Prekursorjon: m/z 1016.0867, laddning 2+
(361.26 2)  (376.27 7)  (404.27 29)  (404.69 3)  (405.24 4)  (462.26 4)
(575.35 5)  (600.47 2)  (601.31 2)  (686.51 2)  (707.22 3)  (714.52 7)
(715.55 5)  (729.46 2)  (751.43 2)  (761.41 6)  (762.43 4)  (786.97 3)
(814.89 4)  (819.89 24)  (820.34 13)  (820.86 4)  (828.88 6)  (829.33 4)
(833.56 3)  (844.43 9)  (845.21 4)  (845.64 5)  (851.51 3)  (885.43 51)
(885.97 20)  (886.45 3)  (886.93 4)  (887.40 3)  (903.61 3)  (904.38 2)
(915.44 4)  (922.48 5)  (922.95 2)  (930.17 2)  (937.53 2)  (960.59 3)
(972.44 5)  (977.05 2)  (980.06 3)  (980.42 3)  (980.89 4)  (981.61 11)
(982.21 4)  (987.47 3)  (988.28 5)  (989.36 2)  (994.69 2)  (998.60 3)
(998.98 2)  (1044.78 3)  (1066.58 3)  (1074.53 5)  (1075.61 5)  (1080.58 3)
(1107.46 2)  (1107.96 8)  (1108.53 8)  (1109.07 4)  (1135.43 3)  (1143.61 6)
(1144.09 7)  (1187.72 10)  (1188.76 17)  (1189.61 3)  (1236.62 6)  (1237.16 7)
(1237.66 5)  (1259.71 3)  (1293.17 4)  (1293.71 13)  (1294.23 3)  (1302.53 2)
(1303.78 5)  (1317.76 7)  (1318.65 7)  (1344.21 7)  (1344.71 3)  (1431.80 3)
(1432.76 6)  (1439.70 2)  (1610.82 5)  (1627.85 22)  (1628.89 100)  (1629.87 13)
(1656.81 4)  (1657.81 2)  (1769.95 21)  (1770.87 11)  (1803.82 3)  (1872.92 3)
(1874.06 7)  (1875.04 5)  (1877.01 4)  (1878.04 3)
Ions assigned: y5 (601.31); y6 +L (714.52); y11 (1187.72); y13 +ED (1431.80); y15 +PV (1627.85); b1 +[+304.2071]-V (404.27); b3 +PV (600.47); b4 +E (729.46); b5 +D (844.43); b10 (1317.76); y15-NH3 (1610.82); a1 (376.27); a7 (960.59); b10 M+1 (1318.65)
Proposed peptides:
* [+304.2071]-VPVEDGSLTDLTVLLR, 0.90
PTMs: a TMTpro tag on the N-terminus
Monoisotopic mass: 2030.1584 Da
Share of listed intensity explained: 17%
Bond coverage: 6 of 15
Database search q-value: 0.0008
Protein match: NAD-dependent glyceraldehyde-3-phosphate dehydrogenase (KY5_7208, A0A291QL37)
Organism: Streptomyces formicae
Stretches of unproven order: P2-V3, G6-D10, T12-R16

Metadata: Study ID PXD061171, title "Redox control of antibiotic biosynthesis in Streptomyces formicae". The sample was prepared from Streptomyces formicae. Sample details: material: whole-cell biomass; medium: SFM agar; time: 5 days growth. Cleavage enzyme: trypsin. Acquisition: CID on Orbitrap Eclipse. Fragment tolerance: 0.5 m/z.